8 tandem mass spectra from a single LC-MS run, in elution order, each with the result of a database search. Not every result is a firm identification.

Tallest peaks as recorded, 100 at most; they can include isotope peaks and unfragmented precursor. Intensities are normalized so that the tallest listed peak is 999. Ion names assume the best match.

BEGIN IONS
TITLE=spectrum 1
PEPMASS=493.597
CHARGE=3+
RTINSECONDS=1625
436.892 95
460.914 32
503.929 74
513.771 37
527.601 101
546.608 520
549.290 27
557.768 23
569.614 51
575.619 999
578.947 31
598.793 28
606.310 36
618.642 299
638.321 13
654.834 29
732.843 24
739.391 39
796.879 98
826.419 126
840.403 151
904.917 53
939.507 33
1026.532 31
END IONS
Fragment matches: y7 (739.39) | y8 (826.42) | y9 (939.51) | y10 (1026.53) | y10^2+ (513.77) | y11^2+ (549.29) | y12^2+ (606.31) | y13^2+ (654.83) | y13^3+ (436.89)
Putative peptide: VAPNASLSGDVHVGR
Probability: 0.90

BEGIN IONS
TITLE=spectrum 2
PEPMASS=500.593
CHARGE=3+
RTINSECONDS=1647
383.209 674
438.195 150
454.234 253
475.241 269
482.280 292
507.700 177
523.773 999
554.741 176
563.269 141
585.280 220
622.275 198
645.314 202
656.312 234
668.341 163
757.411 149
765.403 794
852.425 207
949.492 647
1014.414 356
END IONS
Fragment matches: y3 (482.28) | y5 (668.34) | y6 (765.40) | y6^2+ (383.21) | y7 (852.43) | y8 (949.49) | y8^2+ (475.24) | y9^2+ (523.77) | y12^2+ (645.31) | b5 (454.23) | int. PDAGP (438.20)
Putative peptide: LPDAGPPSPADH[Carbamidomethyl]LR
Probability: 0.70
Also possible: other (confidence 0.30)

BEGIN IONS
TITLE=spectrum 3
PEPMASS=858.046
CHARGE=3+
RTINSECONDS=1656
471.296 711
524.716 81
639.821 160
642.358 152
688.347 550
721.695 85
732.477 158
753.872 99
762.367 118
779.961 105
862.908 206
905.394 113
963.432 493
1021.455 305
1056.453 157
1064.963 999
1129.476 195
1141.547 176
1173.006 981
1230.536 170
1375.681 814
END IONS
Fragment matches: y5 (471.30) | y7 (642.36) | y11 (1141.55) | y12^2+ (639.82) | y13 (1375.68) | y13^2+ (688.35) | y16^2+ (862.91) | y19^2+ (1021.46) | y20^2+ (1064.96) | y21^2+ (1129.48) | y22^2+ (1173.01) | y20-17^2+ (1056.45)
Putative peptide: INSESDSDSDFPHENQQGNPGLGK
Probability: 0.90

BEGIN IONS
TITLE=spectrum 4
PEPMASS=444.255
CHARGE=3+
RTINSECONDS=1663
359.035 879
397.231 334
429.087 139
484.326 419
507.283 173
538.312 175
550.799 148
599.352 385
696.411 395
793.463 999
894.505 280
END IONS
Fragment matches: y4 (484.33) | y5 (599.35) | y6 (696.41) | y7 (793.46) | y7^2+ (397.23) | y8 (894.51) | y9-18^2+ (507.28) | y10-18^2+ (550.80)
Putative peptide: IVSHTPPDLVPR
Probability: 0.90

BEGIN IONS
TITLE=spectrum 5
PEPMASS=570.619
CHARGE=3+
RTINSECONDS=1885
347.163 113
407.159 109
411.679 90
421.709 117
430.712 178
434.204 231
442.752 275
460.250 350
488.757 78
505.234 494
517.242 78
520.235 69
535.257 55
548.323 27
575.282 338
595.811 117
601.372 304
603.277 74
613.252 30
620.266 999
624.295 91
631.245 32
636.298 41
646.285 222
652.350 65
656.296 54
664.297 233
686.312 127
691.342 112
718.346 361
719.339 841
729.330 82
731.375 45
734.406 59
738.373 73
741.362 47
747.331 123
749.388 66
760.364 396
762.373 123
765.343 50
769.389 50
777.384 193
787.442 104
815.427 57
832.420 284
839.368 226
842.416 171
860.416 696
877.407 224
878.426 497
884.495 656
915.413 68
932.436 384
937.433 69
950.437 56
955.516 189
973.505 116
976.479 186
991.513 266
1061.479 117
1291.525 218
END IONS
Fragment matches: y3 (347.16) | y4 (434.20) | y5 (505.23) | y6 (620.27) | y7 (719.34) | y8 (832.42) | b5 (535.26) | b6 (664.30) | b7 (777.38) | b8 (878.43) | b9 (991.51) | y14-17^2+ (718.35) | b5-18 (517.24) | b6-18 (646.29) | b7-17 (760.36) | b8-18 (860.42) | b8-18^2+ (430.71) | b9-18 (973.51) | a6 (636.30) | a7 (749.39) | int. GGYE (407.16)
Putative peptide: EKGGYEITIVDASN[Deamidated]GR
Probability: 0.90

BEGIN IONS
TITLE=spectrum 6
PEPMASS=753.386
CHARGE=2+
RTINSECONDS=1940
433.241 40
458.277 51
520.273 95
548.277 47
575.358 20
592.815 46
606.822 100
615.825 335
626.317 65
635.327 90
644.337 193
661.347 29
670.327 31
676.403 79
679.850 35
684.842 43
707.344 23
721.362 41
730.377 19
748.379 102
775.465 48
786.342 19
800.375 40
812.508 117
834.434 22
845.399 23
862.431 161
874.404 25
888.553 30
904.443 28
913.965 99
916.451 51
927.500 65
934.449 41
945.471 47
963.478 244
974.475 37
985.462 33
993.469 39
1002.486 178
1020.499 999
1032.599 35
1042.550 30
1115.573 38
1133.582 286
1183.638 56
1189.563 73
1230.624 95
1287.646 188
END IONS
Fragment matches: y4 (433.24) | y5 (548.28) | y6 (661.35) | y7 (748.38) | y8 (862.43) | y9 (963.48) | y10 (1020.50) | y11 (1133.58) | y12 (1230.62) | y12^2+ (615.83) | y13 (1287.65) | y14^2+ (679.85) | b7 (644.34) | b9 (845.40) | y7-18 (730.38) | y9-18 (945.47) | y10-18 (1002.49) | y11-18 (1115.57) | y12-18^2+ (606.82) | y13-18^2+ (635.33)
Putative peptide: FAGPLGTNSIS[Formyl]TNAK
Probability: 0.45
Also possible: FAGPLGTNS[Formyl]ISTNAK (confidence 0.35); other (confidence 0.20)
The fragments leave the site open.

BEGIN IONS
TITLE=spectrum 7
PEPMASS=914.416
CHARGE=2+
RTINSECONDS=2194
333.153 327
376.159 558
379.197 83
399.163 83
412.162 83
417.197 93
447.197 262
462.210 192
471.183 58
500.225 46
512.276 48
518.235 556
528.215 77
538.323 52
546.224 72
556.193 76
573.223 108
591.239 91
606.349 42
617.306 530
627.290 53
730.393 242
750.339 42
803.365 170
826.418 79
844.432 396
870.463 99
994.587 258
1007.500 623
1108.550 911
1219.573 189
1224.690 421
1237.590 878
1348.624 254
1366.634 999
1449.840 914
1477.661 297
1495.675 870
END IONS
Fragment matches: y3 (376.16) | y4 (447.20) | y5 (518.24) | y6 (617.31) | y7 (730.39) | y8 (844.43) | y9 (1007.50) | y10 (1108.55) | y11 (1237.59) | y12 (1366.63) | y13 (1495.68) | b3 (333.15) | b5 (591.24) | y11-18 (1219.57) | y12-18 (1348.62) | y13-18 (1477.66) | y14-18^2+ (803.37) | b5-18 (573.22)
Putative peptide: FGQEEETYNIVAAHGY
Probability: 0.99

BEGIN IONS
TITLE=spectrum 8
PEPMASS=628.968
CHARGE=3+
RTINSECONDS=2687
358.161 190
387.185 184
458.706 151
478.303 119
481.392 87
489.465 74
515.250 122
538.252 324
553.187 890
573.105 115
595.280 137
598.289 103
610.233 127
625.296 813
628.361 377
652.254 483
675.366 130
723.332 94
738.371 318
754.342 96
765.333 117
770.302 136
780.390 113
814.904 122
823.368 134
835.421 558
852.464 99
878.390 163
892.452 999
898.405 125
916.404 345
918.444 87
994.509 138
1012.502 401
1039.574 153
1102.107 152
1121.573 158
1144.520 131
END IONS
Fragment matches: y4 (538.25) | y5 (625.30) | y6 (738.37) | y7 (835.42) | y8 (892.45) | b5 (553.19) | b6 (652.25) | b7 (765.33)
Putative peptide: NGVEEVLDLGPLSDFEK + an aluminium ion in place of three protons (+23.958 Da) (site open)
Probability: 0.40
Also possible: other (confidence 0.60)

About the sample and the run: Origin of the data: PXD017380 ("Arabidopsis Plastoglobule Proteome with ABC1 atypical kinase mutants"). Source species: Arabidopsis thaliana. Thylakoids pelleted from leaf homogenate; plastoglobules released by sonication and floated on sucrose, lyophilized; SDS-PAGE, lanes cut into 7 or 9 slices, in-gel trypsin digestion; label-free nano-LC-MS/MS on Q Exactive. Sample details: strain: Col-0; time: 2.5 weeks growth; medium: soil, 16 hour photoperiod. The protein sample was treated with trypsin for digestion. Measured on Q Exactive.